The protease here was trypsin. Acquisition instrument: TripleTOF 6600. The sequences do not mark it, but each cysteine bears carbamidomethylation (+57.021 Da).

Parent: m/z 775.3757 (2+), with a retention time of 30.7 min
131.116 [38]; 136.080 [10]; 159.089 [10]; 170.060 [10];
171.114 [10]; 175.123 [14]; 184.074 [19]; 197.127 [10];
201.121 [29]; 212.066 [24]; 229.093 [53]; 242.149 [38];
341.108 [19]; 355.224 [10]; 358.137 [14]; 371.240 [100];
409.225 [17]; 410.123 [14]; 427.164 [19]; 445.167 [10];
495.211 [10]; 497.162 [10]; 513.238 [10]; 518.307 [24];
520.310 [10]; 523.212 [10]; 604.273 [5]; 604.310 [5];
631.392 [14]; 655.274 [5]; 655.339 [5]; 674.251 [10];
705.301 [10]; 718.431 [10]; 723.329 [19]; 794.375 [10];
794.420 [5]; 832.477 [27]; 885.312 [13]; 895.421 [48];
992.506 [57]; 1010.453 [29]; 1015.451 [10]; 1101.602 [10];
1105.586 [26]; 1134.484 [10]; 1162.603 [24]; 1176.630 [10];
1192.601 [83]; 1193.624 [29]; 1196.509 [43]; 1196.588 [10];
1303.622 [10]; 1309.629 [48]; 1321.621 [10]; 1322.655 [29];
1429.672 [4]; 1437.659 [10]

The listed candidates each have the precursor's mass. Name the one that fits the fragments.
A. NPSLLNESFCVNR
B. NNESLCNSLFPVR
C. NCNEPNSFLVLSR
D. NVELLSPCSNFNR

Best fit: B
Matched b and y ions by option: 0 for A, 11 for B, 0 for C and 0 for D.

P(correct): 99%
Fragment assignments:
y3	371.240
y10	1192.601
y8	992.506
b2	229.093
y7	832.477
y9	1105.586
y4	518.307
b2-NH3	212.066
b3-NH3	341.108
b4-H2O	427.164
b3	358.137
y5	631.392
internal PV	197.127
b4	445.167
y6	718.431
y11-H2O	1303.622